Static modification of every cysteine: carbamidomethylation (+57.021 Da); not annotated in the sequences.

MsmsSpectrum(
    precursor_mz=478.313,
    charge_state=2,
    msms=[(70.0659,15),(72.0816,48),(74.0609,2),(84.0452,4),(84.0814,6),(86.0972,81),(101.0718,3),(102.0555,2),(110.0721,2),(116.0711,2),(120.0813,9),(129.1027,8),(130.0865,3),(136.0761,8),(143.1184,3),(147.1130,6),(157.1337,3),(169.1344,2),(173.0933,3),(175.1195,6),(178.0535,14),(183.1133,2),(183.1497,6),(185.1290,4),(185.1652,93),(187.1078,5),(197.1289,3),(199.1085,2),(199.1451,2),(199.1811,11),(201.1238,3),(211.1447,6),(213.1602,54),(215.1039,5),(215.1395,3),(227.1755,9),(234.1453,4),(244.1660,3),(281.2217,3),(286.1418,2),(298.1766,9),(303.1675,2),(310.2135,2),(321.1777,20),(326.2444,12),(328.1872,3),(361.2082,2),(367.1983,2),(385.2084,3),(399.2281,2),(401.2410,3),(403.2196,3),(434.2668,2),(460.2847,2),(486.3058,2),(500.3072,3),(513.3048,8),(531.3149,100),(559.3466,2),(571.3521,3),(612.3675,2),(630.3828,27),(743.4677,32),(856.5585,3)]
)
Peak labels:
531.31,y5
185.17,a2
86.10,Imm-L/I
213.16,b2
72.08,Imm-V
743.47,y7
630.38,y6
321.18,y3
70.07,Imm-P
326.24,b3
199.18,int(LI-28)
227.18,int(LI)
298.18,int(PLS)
129.10,y1-18
513.30,y5-18
147.11,y1
84.08,Imm-K-17
183.15,int(PL-28)
211.14,int(PL)
234.15,y2
130.09,y1-17
201.12,int(LS)
856.56,y8
197.13,int(VP)
385.21,int(PLSS)
434.27,y4
612.37,y6-18
310.21,int(IVP)
303.17,y3-18
169.13,int(VP-28)
183.11,int(LS-18)
Sequences that fit:
  VLIVPLSSK, probability 99%
Chemical formula: C45H82N10O12; Theoretical neutral mass: 954.6114 Da; Bonds covered: 8 of 8; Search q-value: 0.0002; Species: Sordaria macrospora; Order not fixed by the main ion series: none

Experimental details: Sample origin: Sordaria macrospora. Conditions of this sample: material: mycelium; medium: Sordaria Westergaard's medium with 50 nM biotin and 40 mg/L arginine; time: 4 days growth; treatment: biotin boost 10 µM, 30 min; extract: biotin affinity purification (Strep-Tactin). Protein cleavage by trypsin. MS/MS acquired on Q Exactive HF. The software merged each recognised isotope cluster into one peak at charge 1.